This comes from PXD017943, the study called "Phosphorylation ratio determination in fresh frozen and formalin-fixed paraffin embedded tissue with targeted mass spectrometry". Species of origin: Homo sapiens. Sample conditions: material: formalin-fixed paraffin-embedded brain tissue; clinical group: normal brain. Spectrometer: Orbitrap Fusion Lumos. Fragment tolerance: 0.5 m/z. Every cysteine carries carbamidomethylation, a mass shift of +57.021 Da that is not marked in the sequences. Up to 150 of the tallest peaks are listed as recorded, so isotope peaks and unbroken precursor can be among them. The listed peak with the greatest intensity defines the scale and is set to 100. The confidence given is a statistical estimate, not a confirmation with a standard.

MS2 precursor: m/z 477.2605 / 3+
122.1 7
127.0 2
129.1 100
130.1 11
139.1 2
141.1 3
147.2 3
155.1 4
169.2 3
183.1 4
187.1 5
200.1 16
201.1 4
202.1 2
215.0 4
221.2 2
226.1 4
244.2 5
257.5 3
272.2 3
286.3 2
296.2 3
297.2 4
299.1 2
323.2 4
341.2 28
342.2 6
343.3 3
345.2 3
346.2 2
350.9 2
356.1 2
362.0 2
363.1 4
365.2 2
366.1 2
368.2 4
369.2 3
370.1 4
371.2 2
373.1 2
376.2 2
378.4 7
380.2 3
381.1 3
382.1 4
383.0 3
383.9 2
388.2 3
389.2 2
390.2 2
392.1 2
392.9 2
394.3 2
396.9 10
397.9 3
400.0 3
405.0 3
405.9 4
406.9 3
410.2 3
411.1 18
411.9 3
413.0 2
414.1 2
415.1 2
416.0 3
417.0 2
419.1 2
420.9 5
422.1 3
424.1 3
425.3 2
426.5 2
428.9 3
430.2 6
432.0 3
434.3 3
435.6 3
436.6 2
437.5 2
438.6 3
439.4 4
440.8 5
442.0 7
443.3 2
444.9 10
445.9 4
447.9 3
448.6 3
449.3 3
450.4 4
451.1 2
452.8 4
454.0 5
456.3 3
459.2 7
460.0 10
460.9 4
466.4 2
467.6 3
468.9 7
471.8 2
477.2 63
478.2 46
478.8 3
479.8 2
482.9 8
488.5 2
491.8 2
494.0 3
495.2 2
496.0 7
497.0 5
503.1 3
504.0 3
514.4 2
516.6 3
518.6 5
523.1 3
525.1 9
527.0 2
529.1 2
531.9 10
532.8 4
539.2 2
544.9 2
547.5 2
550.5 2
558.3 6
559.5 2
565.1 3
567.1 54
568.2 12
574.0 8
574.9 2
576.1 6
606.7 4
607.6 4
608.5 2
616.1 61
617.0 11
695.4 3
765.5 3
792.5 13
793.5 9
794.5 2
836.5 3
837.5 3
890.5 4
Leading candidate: AKPAKAANRT(ph)PPK
Certainty: 0.99
Not ruled out: none close
Mods: phosphorylation on T10 | Elemental formula: C59H105N20O19P | Theoretical neutral mass: 1428.7602 Da | Precursor error: -0.4 ppm | Share of listed intensity explained: 30% | Protein match: Tubulin polymerization-promoting protein (TPPP, O94811) | Location: 5-17 | Species: Homo sapiens | Neutral mass: 1428.760 Da
Interpreted peaks: y1 +K 147.2; y2 +P 244.2; y3 +P 341.2; y6 +NRT(ph) 792.5; y6++ 396.9; y9++ +KAA 531.9; y11++ +PA 616.1; y11+++ 411.1; b2 +AK 200.1; b3 +P 297.2; y1-H2O 129.1; precursor-H3PO4+++ 444.9